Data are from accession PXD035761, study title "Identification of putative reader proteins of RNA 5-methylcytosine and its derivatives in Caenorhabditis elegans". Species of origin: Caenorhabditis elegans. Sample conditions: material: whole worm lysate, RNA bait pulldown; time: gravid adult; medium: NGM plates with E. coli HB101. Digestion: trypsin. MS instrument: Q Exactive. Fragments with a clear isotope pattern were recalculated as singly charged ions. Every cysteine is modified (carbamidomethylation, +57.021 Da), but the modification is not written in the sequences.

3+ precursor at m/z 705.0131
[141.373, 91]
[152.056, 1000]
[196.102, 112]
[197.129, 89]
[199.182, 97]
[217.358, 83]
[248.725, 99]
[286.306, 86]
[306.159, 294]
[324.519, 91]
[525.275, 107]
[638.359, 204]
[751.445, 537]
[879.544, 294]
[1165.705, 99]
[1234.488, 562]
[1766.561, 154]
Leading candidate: RDVPGILKPDEVEDEDMR, 90%
Modified residues: none; Theoretical neutral mass: 2112.0157 Da; Precursor error: +0.8 ppm; Bond coverage: 5 of 17; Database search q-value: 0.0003; Observed mass: 2112.017 Da; Order not fixed by the main ion series: R1-G5, P9-D16, M17-R18
Explained peaks:
m/z 197.129: int(VP)
m/z 306.159: y2
m/z 525.275: b5
m/z 638.359: b6
m/z 751.445: b7
m/z 879.544: b8
m/z 1234.488: y10